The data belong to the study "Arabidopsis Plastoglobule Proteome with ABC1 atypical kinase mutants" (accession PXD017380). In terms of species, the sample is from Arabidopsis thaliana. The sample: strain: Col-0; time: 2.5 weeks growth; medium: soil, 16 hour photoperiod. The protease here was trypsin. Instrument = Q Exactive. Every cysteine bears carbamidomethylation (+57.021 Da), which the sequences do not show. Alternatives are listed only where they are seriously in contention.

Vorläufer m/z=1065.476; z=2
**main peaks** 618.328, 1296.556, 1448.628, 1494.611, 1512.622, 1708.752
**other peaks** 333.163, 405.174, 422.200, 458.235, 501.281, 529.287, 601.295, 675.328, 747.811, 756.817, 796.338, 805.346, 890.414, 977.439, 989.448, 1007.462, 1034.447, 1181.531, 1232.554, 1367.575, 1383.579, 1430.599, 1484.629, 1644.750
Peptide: KAQEAM[+15.9949]QSSGFDSEPVFNAA
Match probability: 0.90
Other candidates: none in contention
Formula: C90H136N24O34S
Share of listed intensity explained: 85%
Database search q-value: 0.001
Assignments: y4 (422.200) | y6 (618.328) | b8 (890.414) | b9 (977.439) | b10 (1034.447) | b11 (1181.531) | b12 (1296.556) | b13 (1383.579) | b14 (1512.622) | b14++ (756.817) | b15++ (805.346) | b16 (1708.752) | y4-NH3 (405.174) | y6-NH3 (601.295) | b12-CH4SO (1232.554) | b14-CH4SO (1448.628) | b14-H2O (1494.611) | b14-H2O++ (747.811) | b15-H2O++ (796.338) | b16-CH4SO (1644.750) | a14 (1484.629)